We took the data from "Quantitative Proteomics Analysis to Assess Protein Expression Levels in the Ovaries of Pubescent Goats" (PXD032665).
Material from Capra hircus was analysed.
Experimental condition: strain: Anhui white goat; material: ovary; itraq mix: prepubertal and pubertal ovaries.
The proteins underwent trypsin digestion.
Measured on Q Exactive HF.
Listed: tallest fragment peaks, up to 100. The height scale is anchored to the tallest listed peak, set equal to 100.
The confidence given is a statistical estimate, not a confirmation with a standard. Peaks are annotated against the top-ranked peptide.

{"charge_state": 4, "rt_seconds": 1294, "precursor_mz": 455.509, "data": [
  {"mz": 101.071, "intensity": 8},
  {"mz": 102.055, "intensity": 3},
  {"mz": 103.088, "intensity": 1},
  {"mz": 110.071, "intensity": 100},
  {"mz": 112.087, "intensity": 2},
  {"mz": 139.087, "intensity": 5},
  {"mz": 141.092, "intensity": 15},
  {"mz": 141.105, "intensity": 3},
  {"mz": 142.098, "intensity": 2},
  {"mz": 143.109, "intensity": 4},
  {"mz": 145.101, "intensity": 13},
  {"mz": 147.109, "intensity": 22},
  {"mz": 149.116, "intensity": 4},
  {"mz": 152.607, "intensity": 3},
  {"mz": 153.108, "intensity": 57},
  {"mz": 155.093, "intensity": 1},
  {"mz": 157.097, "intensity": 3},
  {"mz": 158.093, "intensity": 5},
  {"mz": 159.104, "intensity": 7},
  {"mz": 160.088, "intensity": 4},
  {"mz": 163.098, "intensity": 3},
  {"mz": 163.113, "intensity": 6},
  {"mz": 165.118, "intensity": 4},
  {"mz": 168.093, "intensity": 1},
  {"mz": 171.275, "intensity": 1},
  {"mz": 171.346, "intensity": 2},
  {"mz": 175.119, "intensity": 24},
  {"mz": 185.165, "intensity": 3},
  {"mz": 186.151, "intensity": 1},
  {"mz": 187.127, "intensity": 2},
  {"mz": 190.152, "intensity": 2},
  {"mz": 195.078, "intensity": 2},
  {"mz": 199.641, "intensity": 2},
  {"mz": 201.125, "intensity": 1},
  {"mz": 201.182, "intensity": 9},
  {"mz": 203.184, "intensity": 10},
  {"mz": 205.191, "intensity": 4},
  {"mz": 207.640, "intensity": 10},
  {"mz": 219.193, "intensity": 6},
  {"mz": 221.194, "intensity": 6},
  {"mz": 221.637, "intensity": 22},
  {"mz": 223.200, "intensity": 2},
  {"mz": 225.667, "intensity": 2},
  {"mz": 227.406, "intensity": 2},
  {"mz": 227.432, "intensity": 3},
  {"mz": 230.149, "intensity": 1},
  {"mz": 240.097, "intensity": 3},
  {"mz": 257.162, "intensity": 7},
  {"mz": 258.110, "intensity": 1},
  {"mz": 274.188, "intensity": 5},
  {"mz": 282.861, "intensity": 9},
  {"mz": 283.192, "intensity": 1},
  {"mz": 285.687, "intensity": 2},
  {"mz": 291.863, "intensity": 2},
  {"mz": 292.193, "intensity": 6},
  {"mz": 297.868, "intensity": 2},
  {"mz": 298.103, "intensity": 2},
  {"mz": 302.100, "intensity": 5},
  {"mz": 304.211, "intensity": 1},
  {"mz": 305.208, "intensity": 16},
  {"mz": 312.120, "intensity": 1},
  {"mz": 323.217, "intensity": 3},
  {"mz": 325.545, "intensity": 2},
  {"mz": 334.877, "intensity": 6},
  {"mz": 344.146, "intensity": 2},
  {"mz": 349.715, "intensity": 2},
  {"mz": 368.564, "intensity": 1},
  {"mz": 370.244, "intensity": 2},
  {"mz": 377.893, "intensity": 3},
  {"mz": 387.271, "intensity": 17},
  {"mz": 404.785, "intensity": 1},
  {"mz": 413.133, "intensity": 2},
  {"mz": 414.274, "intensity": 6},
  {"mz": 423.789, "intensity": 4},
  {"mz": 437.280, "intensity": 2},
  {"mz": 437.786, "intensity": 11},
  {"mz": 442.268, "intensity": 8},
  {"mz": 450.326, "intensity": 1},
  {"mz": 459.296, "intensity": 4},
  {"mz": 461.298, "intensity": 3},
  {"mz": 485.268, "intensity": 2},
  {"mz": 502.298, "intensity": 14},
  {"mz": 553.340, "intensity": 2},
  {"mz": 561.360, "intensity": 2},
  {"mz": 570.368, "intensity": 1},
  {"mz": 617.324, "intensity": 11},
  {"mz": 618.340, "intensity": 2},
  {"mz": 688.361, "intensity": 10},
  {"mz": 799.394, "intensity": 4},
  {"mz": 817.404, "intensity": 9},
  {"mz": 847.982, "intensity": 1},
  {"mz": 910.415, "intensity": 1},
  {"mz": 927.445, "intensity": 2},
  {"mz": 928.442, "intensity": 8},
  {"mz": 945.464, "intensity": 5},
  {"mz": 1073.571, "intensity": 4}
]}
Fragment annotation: y1 +R (175.119), y2 +V (274.188), y3 +I (387.271), y4 +D (502.298), y5 +D (617.324), y6 +A (688.361), y7 +E (817.404), y8 +Q (945.464), b1 +(itraq8)-H (442.268), b1++ (221.637), b2++ +K(itraq8) (437.786), b2+++ (292.193), b3+++ +Q (334.877), b4+++ +E (377.893), y1-NH3 (158.093), y2-NH3 (257.162), y3-NH3 (370.244), y4-NH3 (485.268), y7-H2O (799.394), y8-H2O (927.445), y8-NH3 (928.442), a1 (414.274), QE-H2O internal (240.097), QE internal (258.110), ADD internal (302.100), DDI internal (344.146), immonium Q (101.071), immonium E (102.055), immonium H (110.071), immonium R-NH3 (112.087)
Matches:
  (itraq8)-HK(itraq8)QEADDIVR (confidence 0.99)
Intensity explained: 50% | Backbone bonds with an ion: 9 of 9 | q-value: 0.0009 | Measured neutral mass: 1818.007 Da | Order not fixed by the main ion series: none